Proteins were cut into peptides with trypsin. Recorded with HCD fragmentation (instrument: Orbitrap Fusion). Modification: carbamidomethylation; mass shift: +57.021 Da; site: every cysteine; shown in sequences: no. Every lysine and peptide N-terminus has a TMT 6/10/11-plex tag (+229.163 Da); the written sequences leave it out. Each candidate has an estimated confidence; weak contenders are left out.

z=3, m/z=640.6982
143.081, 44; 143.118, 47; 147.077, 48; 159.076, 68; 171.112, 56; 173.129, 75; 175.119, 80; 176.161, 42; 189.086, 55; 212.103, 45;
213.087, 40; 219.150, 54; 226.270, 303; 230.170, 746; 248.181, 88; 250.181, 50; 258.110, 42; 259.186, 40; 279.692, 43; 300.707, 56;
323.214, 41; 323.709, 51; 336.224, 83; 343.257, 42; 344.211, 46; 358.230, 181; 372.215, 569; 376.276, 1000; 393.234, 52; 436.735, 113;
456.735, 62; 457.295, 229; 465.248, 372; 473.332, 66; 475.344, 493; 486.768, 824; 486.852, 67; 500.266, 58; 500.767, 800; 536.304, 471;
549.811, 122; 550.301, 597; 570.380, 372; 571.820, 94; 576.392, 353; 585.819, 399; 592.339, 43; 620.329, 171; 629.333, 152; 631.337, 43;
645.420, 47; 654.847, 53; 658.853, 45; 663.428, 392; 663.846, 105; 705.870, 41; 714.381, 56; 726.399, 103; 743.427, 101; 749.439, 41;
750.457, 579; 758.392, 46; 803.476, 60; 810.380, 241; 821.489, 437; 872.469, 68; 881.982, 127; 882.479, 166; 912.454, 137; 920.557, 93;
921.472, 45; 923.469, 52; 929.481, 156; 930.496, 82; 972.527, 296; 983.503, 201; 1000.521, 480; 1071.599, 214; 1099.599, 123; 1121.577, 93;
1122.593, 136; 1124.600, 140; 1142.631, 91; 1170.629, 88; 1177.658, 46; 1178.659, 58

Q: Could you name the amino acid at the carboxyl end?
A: K, that is, lysine.

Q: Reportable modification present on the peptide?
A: Nope.

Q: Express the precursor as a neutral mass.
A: 1919.073 Da, obtained as 3 × (m/z − 1.00728).

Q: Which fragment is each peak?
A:
143.118: internal-AV-CO
159.076: internal-AS
171.112: internal-AV
189.086: internal-ST
230.170: cleaved tag
250.181: b2++
258.110: internal-EGA
279.692: y3-H2O++
323.214: y4-H2O++
343.257: b1+
372.215: b4++
376.276: y1+
436.735: b5++
456.735: b6-NH3++
465.248: b6++
475.344: y2+
500.767: b7++
550.301: b8++
576.392: y3+
585.819: b9++
620.329: b10-H2O++
629.333: b10++
645.420: y4-H2O+
663.428: y4+
663.846: b11-H2O++
714.381: b12-H2O++
726.399: b4-NH3+
743.427: b4+
750.457: y5+
803.476: y6-H2O+
821.489: y6+
872.469: b5+
912.454: b6-NH3+
920.557: y7+
929.481: b6+
972.527: a7+
983.503: b7-NH3+
1000.521: b7+
1071.599: a8+
1099.599: b8+
1142.631: a9+
1170.629: b9+
1177.658: y10+
1178.659: y10+ isotope

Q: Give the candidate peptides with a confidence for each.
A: IREDEGAVASSTVK, probability 99%

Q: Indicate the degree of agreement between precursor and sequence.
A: A theoretical m/z of 640.6983 puts the error at -0.1 ppm.

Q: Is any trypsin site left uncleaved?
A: 1 missed: after R2.